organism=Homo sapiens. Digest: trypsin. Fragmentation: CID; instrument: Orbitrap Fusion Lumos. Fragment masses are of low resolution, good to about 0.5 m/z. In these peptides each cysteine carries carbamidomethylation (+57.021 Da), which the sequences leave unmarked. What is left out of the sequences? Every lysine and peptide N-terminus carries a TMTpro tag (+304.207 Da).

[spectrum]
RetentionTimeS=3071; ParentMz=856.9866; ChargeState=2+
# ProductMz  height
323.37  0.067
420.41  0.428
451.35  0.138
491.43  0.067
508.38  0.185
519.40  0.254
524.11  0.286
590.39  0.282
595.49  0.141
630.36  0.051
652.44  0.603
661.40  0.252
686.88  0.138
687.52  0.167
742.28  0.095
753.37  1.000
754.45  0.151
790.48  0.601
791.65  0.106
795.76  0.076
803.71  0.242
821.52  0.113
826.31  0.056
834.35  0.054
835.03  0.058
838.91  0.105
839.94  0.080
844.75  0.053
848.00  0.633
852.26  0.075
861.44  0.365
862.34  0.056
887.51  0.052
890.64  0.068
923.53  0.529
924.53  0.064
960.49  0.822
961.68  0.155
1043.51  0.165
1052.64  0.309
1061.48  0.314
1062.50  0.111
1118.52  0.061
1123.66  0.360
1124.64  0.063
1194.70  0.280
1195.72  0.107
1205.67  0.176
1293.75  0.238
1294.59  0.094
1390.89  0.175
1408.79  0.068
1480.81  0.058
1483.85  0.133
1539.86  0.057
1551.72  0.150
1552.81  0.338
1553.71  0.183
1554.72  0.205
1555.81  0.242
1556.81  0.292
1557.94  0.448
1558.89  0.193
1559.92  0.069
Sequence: DVAAEAVTGSGK 99%
Modifications: only the fixed ones; Formula: C61[13C]14H127N15[15N]4O25; Calculated mass: 1711.9602 Da; Share of listed intensity explained: 67%; Cleavages seen: 11 of 11; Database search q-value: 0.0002; From protein: ATP-dependent RNA helicase DDX55 (DDX55, Q8NHQ9); Taxon: Homo sapiens; Residues whose order the peaks leave open: none
Annotated peaks:
b1	420.41
y1	451.35
y2	508.38
b2	519.40
b3	590.39
y3	595.49
y4	652.44
b4	661.40
y5	753.37
y5 M+1	754.45
b5	790.48
b5 M+1	791.65
parent-H2O++	848.00
b6	861.44
b6 M+1	862.34
y7	923.53
y7 M+1	924.53
b7	960.49
b7 M+1	961.68
b8-H2O	1043.51
y8	1052.64
b8	1061.48
b8 M+1	1062.50
b9	1118.52
y9	1123.66
y9 M+1	1124.64
y10	1194.70
y10 M+1	1195.72
b10	1205.67
y11	1293.75
y11 M+1	1294.59